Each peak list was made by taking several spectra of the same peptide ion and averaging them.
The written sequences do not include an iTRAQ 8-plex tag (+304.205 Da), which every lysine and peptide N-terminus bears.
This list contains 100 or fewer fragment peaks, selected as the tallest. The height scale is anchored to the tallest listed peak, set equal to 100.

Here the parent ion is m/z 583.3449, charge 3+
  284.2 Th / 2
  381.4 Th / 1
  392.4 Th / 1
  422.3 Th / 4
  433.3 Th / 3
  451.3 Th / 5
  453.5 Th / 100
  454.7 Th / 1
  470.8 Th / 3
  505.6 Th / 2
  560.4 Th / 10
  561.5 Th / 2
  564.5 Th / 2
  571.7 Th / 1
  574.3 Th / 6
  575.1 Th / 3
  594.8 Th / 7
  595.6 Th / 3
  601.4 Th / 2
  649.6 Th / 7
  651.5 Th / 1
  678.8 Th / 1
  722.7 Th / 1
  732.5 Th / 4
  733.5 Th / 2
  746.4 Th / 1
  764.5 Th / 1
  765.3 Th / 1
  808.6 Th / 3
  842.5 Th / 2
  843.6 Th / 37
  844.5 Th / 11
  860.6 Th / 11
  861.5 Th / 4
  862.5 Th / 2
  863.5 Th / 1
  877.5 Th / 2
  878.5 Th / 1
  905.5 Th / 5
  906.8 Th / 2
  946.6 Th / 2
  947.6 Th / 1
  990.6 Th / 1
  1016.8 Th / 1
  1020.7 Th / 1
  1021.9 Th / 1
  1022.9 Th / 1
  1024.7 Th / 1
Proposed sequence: SPAPGEPPFIK [99%]
Mods: only the fixed ones | Formula: C68[13C]14H130N18[15N]2O21 | Calculated monoisotopic mass: 1747.0130 Da | Bonds covered: 5 of 10 | From protein: Biotin carboxyl carrier protein of acetyl-CoA carboxylase 1, chloroplastic (BCCP1, Q42533) | Position in protein: 217-227 | Species: Arabidopsis thaliana
Fragment annotation: b6^2 (422.3) | y1-H2O (433.3) | y1 (451.3) | y5^2 (453.5) | b7^2 (470.8) | b3 (560.4) | b3 isotope (561.5) | y2 (564.5) | y8^2 (594.8) | b10^2 (649.6) | y4 (808.6) | b6 (843.6) | b6 isotope (844.5) | y5 (905.5)

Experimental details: The specimen is from Arabidopsis thaliana. Fragmentation technique: CID. Fragment m/z values are accurate only to about 0.5.